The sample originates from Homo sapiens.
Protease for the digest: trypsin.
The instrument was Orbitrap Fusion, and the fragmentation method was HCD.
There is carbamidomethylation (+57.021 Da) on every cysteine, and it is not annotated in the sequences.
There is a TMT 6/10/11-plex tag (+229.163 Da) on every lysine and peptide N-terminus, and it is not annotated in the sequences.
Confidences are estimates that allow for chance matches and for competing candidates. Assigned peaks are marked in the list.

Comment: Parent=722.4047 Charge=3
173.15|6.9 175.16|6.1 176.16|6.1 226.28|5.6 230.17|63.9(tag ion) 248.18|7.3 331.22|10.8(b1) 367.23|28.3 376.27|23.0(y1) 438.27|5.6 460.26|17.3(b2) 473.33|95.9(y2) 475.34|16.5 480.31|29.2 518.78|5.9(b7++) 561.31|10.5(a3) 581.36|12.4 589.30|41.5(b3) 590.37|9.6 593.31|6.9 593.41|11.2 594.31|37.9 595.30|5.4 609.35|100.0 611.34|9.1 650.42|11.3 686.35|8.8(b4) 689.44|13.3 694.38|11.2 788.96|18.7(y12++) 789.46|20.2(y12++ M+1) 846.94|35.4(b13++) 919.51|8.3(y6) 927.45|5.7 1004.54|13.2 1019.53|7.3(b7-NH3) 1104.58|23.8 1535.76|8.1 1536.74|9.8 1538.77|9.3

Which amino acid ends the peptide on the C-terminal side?
Lysine (K).

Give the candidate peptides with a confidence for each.
TEEPPPRPLPFSDPK
Conf.: secure

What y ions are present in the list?
y1, y2, y6 and y12.